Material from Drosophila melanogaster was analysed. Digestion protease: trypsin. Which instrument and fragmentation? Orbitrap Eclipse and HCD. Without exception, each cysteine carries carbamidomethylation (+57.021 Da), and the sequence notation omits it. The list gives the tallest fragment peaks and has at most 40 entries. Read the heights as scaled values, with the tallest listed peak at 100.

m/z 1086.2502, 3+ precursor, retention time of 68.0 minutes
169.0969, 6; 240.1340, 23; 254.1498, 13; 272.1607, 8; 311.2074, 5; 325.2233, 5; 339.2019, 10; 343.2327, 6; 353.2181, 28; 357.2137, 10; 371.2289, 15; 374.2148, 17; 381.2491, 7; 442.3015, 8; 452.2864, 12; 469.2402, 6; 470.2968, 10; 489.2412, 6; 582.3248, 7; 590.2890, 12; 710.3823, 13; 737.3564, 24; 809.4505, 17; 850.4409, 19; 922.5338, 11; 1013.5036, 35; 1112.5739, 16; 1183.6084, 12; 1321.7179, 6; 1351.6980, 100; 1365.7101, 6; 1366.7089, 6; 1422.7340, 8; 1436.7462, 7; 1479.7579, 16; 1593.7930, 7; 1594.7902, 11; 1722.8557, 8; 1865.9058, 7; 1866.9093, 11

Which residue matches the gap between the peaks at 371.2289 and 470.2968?
The gap amounts to 99.0679; the matching residue is valine (V) at residue mass 99.0684.

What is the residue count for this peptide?
Its length is 33 residues.

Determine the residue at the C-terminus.
R = arginine.

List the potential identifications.
LASVVPGTVNLQVLGSGANGAPAAVYLFTDQAR
Estimated confidence: high

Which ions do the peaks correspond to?
AP internal 169.0969
APA internal 240.1340
b3-H2O 254.1498
b3 272.1607
PAAV internal 339.2019
a4 343.2327
b4-H2O 353.2181
ASVV internal 357.2137
b4 371.2289
y3 374.2148
a5 442.3015
b5-H2O 452.2864
PGTVN internal 469.2402
b5 470.2968
y4 489.2412
PGTVNL internal 582.3248
y5 590.2890
y6 737.3564
y7 850.4409
y8 1013.5036
y9 1112.5739
y10 1183.6084
y12 1351.6980
y13 1422.7340
y14 1479.7579
y15 1593.7930
y15 13C 1594.7902
y19 1865.9058
y19 13C 1866.9093

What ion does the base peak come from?
Peak m/z 1351.6980 -> y12: the last 12 residues (PAAVYLFTDQAR), charge 1+.

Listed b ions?
b3, b4 and b5.

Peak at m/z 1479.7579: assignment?
The peak at m/z 1479.7579 is y14: the last 14 residues (GAPAAVYLFTDQAR), charge 1+.

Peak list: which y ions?
y3, y4, y5, y6, y7, y8, y9, y10, y12, y13, y14, y15 and y19.